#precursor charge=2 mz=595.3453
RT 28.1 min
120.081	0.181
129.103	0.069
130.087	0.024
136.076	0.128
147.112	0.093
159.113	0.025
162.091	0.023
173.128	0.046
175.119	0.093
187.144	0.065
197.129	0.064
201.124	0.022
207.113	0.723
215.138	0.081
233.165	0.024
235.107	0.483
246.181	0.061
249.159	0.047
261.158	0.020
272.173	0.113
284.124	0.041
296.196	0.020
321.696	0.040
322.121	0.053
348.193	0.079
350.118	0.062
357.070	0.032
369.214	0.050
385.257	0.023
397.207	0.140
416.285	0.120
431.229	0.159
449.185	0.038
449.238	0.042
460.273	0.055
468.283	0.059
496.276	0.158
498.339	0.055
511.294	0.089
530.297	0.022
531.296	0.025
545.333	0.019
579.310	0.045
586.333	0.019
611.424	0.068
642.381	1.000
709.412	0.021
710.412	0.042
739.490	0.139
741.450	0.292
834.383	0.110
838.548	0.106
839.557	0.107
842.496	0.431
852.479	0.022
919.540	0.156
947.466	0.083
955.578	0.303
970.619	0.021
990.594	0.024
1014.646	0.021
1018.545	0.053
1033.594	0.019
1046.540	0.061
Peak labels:
y1+	147.11
y2+	246.18
y4+	416.29
y5+	545.33
y6+	642.38
y6++	321.70
y7+	741.45
y8+	842.50
y9+	955.58
b2+	235.11
b3+	348.19
b4+	449.24
y1-H2O+	129.10
y1-NH3+	130.09
b4-H2O+	431.23
b5-H2O+	530.30
a2+	207.11
p-H2O++	586.33
int(TV-CO)	173.13
int(LT-CO)	187.14
int(VP)	197.13
int(TV)	201.12
int(LT)	215.14
int(FL-CO)	233.17
int(FL)	261.16
int(PQ[+0.9840]G)	284.12
int(PQ[+0.9840]GL)	397.21
int(PQ[+0.9840]GLV)	496.28
immonium F	120.08
Putative peptide: SFLTVPQ[+0.9840]GLVK
P(correct): 99%
Modified residues: deamidation on Q7 | Chemical formula: C56H92N12O16 | Theoretical neutral mass: 1188.6754 Da | Organism: Homo sapiens | Measured neutral mass: 1188.676 Da | Stretches of unproven order: S1-F2, G8-L9

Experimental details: The sample was sourced from Homo sapiens. The sample: run type: fraction series; strain: HEK293; material: cells; fraction: 19. enzyme=trypsin. Fragment ions were generated by HCD.